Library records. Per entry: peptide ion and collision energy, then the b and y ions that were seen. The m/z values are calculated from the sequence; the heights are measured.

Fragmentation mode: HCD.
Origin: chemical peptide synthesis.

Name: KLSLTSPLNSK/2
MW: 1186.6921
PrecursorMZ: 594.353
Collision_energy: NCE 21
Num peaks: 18
147.11 9 y(1)
234.14 16 y(2)
242.19 48 b(2)
329.22 10 b(3)
348.19 8 y(3)
442.30 17 b(4)
521.30 6 b(10)++
530.31 6 y(10)++
543.35 16 b(5)
558.32 25 y(5)
630.38 15 b(6)
645.36 31 y(6)
746.40 40 y(7)
840.52 9 b(8)
859.49 17 y(8)
946.52 100 y(9)
1041.59 8 b(10)
1059.60 62 y(10)

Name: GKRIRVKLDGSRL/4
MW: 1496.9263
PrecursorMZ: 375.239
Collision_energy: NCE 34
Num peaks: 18
132.10 8 y(1)
171.62 1 b(3)++
186.12 3 b(2)
274.15 2 y(5)++
280.20 4 b(7)+++
288.20 4 y(2)
306.21 21 b(5)++
317.89 5 b(8)+++
355.74 8 b(6)++
356.23 9 b(9)+++
375.24 27 y(3)
375.24 27 b(10)+++
404.25 2 b(11)+++
419.79 49 b(7)++
432.26 100 y(4)
476.33 3 b(8)++
547.28 18 y(5)
710.48 2 b(6)

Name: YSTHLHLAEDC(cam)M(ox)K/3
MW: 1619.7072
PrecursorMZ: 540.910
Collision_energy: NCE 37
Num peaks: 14
147.11 45 y(1)
251.10 35 b(2)
294.15 29 y(2)
370.18 55 b(6)++
454.18 46 y(3)
569.21 40 y(4)
584.28 35 b(10)++
602.29 43 b(5)
698.25 36 y(5)
729.33 30 y(12)++
739.35 68 b(6)
769.29 100 y(6)
882.37 62 y(7)
1019.43 47 y(8)

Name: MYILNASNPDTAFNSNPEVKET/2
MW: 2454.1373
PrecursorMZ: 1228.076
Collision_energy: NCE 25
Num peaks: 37
249.11 2 y(2)
295.11 71 b(2)
377.20 57 y(3)
408.20 82 b(3)
476.27 17 y(4)
521.28 16 b(4)
605.31 3 y(5)
618.30 17 y(11)++
635.32 13 b(5)
702.37 100 y(6)
706.36 33 b(6)
774.86 4 y(14)++
793.39 11 b(7)
816.41 18 y(7)
875.40 2 y(16)++
903.44 17 y(8)
907.43 16 b(8)
967.94 3 y(18)++
1004.49 2 b(9)
1017.48 23 y(9)
1024.48 6 y(19)++
1119.51 3 b(10)
1164.55 24 y(10)
1168.55 2 b(21)++
1220.56 12 b(11)
1235.59 16 y(11)
1291.60 4 b(12)
1336.64 12 y(12)
1438.67 3 b(13)
1451.66 4 y(13)
1548.72 88 y(14)
1552.71 2 b(14)
1662.76 16 y(15)
1749.79 24 y(16)
1753.79 3 b(16)
1820.83 12 y(17)
1934.87 8 y(18)

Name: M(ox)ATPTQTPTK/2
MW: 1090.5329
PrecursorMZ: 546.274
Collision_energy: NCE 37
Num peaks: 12
147.11 11 y(1)
219.08 100 b(2)
248.16 6 y(2)
320.13 14 b(3)
345.21 52 y(3)
386.71 13 y(7)++
446.26 17 y(4)
574.32 11 y(5)
675.37 12 y(6)
772.42 94 y(7)
873.47 20 y(8)
944.50 4 y(9)